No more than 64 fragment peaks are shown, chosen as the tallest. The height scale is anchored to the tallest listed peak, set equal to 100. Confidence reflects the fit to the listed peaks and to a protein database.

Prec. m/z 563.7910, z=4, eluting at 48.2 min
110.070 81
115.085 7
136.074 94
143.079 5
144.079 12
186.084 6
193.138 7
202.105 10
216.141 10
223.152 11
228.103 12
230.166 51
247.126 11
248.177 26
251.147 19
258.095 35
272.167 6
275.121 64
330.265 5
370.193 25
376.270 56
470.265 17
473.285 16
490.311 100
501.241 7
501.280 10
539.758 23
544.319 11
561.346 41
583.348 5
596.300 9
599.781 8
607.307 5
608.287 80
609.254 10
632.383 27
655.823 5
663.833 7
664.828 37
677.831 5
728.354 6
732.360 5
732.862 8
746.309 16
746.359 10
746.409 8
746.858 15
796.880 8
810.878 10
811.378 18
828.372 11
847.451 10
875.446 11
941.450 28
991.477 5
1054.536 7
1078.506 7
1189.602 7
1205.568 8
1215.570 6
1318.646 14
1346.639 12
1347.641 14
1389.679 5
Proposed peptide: HHLQDDVRVDLYEAANK(tmt), probability 99%
Chemical formula: C95[13C]4H155N28[15N]O31
Monoisotopic mass: 2251.1548 Da
Mass error: -8.8 ppm
Backbone bonds with an ion: 10 of 16
Organism: Mus musculus
Measured neutral mass: 2251.135 Da
Order taken from the database: L3-D6, V7-R8, V9-D10
Peak identities: 110.07 -> immonium H; 115.09 -> int AA-CO; 136.07 -> immonium Y; 143.08 -> int AA; 186.08 -> int AN; 223.15 -> int HL-CO; 230.17 -> intact tag; 247.13 -> a2+; 251.15 -> int HL; 275.12 -> b2+; 370.19 -> b3-H2O+; 376.27 -> y1+; 470.27 -> int DVRV; 473.29 -> y2-NH3+; 490.31 -> y2+; 501.24 -> b8++; 544.32 -> y3-NH3+; 561.35 -> y3+; 608.29 -> b10++; 632.38 -> y4+; 655.82 -> b11-H2O++; 664.83 -> b11++; 746.31 -> b6+; 746.36 -> b12++; 746.86 -> b12++ isotope; 810.88 -> b13++; 811.38 -> b13++ isotope; 1215.57 -> b10+

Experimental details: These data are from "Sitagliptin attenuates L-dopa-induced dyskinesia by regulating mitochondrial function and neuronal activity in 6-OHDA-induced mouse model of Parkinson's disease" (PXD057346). Sample: Mus musculus. Experimental condition: run type: fraction series; material: striatum; mixed conditions: vehicle + L-dopa and sitagliptin + L-dopa; fraction: fraction 03. The proteins were cleaved with trypsin. Setup: Orbitrap Exploris 240, HCD.